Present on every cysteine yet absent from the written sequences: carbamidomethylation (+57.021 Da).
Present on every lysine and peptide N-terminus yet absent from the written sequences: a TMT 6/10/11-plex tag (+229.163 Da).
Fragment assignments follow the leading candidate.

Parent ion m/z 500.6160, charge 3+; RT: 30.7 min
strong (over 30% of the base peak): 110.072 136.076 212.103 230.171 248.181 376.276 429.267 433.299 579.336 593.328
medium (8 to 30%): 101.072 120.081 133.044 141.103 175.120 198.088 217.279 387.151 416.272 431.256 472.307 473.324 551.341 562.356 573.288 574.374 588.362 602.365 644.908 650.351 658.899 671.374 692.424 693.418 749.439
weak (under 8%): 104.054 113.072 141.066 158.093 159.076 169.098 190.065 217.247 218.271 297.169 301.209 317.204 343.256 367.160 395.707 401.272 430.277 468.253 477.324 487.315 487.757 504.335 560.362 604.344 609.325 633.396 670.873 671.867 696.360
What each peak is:
133.044 imm C(cam)
136.076 imm Y
141.066 internal GT-H2O
159.076 internal GT
230.171 cleaved tag
297.169 y3(2+)
317.204 b1
376.276 y1
395.707 y6-H2O(2+)
416.272 b2
433.299 y2
551.341 a3
579.336 b3
593.328 y3
650.351 y4
692.424 b4
749.439 b5
Proposed sequence: SVYLGTGCGK (very strong, 99%)
Mods: only the fixed ones
Explained intensity: 49%
Cleavages seen: 9 of 9
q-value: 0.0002

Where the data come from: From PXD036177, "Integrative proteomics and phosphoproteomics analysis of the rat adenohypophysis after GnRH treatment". Sample: Rattus norvegicus. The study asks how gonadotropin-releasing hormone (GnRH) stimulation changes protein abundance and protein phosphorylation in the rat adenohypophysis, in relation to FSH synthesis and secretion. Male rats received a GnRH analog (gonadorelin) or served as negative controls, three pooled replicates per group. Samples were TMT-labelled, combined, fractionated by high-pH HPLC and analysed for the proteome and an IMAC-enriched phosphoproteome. Sample details: material: adenohypophysis; multiplexed conditions: negative control and GnRH (gonadorelin) treated. Enzyme: trypsin. Mass spectrometer Q Exactive HF, fragmentation HCD.